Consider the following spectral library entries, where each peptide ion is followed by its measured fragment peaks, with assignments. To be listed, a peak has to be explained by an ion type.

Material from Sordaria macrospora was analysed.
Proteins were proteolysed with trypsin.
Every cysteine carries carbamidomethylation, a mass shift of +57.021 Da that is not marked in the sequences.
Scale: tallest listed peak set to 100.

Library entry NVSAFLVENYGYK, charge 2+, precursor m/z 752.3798
120.081 11 imm F
129.102 6 y1-H2O
136.076 5 imm Y
147.113 4 y1
159.076 1 int SA
186.124 100 a2
197.093 2 b2-NH3
214.119 47 b2
233.165 2 int FL-CO
261.160 2 int FL
283.140 15 b3-H2O
284.125 2 b3-NH3
288.136 1 int SAF-H2O
301.150 7 b3
306.144 9 int SAF
310.177 4 y2
332.197 1 int AFL
343.162 2 int VEN
354.177 10 b4-H2O
367.197 10 y3
372.188 2 b4
419.229 5 int SAFL
502.228 2 b5-NH3
519.258 2 b5
530.260 15 y4
615.309 2 b6-NH3
627.277 4 y5-NH3
632.342 2 b6
644.305 18 y5
755.336 4 y6-H2O
773.347 31 y6
872.416 45 y7
985.501 36 y8
1132.565 32 y9
1203.604 15 y10
1290.634 59 y11
Estimated probability: 99%

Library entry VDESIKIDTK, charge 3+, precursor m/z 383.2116
84.045 14 imm E-H2O
84.081 47 imm K-NH3
86.097 75 imm L/I
88.040 6 imm D
102.055 16 imm E
129.102 78 y1-H2O
130.086 32 y1-NH3
147.113 53 y1
187.107 17 a2
230.150 20 y2-H2O
248.160 100 y2
314.097 17 int DES-H2O
332.108 16 int DES
357.212 12 int KID
363.187 9 y3
402.744 7 y7^2
458.260 8 y4-H2O
476.271 20 y4
524.776 20 y9^2
604.366 24 y5
717.449 10 y6
804.478 26 y7
Estimated probability: 99%

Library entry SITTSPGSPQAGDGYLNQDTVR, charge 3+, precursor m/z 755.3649
173.129 65 a2
175.119 18 y1
185.092 15 int SP
198.123 3 int PQ-CO
201.124 33 b2
203.103 5 int TT
215.139 5 int IT
224.103 4 int SPG-H2O
226.118 29 int PQ
242.114 12 int SPG
274.187 4 y2
284.161 6 b3-H2O
297.156 6 int PQA
302.171 12 b3
375.235 25 y3
385.208 12 b4-H2O
467.222 10 int PGSPQ
469.205 15 int PQAGD
472.240 26 b5-H2O
490.262 28 y4
538.265 9 int PGSPQA
601.291 5 y5-NH3
618.321 26 y5
713.345 8 b8-H2O
715.337 12 y6-NH3
731.355 5 b8
732.362 100 y6
758.852 4 y14-NH3^2
802.372 3 y15-NH3^2
845.447 82 y7
879.409 6 y17-NH3^2
1008.505 16 y8
1048.501 4 y9-NH3
1065.533 50 y9
1180.559 19 y10
1220.555 8 y11-NH3
1237.577 53 y11
1308.620 45 y12
Estimated probability: 99%

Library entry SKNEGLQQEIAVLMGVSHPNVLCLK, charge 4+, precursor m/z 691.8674
213.160 5 int VL
216.134 14 b2
225.097 3 int SH
240.097 8 int QE-H2O
244.091 3 int NE
245.131 2 int LM
257.125 4 int QQ
258.109 10 int QE
260.199 12 y2
284.198 10 int IAV
301.114 2 int NEG
381.185 4 int GVSH
401.221 3 int VLMG
414.197 3 int NEGL
420.226 14 y3
459.218 7 b4
490.766 3 y8^2
533.309 10 y4
583.818 2 y10^2
599.805 3 b11^2
611.311 2 b6-H2O
629.324 13 b6
632.380 3 y5
697.370 3 b13-NH3^2
739.373 3 b7-H2O
740.361 2 b7-NH3
757.380 15 b7
843.474 100 y7
875.986 4 y16^2
885.437 16 b8
997.452 4 b9-NH3
1014.488 48 b9
1049.544 3 y9-H2O
1067.566 29 y9
1223.652 97 y11
1297.659 4 b12
1354.695 58 y12
1467.779 54 y13
1566.853 33 y14
1637.887 37 y15
Estimated probability: 99%